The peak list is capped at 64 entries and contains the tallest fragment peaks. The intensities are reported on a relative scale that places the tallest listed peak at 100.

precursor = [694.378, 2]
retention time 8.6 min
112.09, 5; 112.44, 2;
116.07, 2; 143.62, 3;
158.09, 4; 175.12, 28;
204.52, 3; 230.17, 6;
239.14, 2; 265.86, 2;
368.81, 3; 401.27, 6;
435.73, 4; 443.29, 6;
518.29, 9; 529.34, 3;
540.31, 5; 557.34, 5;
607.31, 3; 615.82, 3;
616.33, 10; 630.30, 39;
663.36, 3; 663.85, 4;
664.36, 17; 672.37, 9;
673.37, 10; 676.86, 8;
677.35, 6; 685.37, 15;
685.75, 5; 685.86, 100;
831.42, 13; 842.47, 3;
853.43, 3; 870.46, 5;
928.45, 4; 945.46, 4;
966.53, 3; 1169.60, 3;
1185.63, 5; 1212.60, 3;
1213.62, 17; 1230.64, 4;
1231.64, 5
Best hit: [+229.1629]-GRNPSELTER (confidence 90%)
Mods: a TMT 6/10/11-plex tag on the N-terminus; Elemental formula: C54[13C]4H99N18[15N]O20; Calculated mass: 1386.7418 Da; Bond coverage: 4 of 9; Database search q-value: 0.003; From protein: Capping protein regulator and myosin 1 linker 2 (RLTPR, A0A8V0ZPC8); Species: Gallus gallus; Residues the ladder does not order: G1-R2, P4-E6, L7-E9
Annotated peaks:
685.86  prec-NH3(2+)
630.30  y5-NH3
175.12  y1
685.37  prec-H2O(2+)
831.42  y7
518.29  y4
443.29  b2
230.17  whole tag
557.34  b3
870.46  b6
112.09  immonium R-NH3
540.31  b3-NH3
928.45  y8-NH3
945.46  y8
435.73  b6(2+)
158.09  y1-NH3
842.47  a6
853.43  b6-NH3
966.53  b7-NH3
529.34  a3

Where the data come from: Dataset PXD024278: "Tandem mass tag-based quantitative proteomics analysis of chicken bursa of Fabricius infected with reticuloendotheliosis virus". Sample species: Gallus gallus. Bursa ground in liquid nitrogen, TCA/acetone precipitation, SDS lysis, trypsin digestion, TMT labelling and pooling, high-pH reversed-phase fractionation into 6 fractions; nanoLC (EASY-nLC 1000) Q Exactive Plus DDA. Digestion protease: trypsin. The mass spectrometer used was Q Exactive Plus, with HCD as the fragmentation method.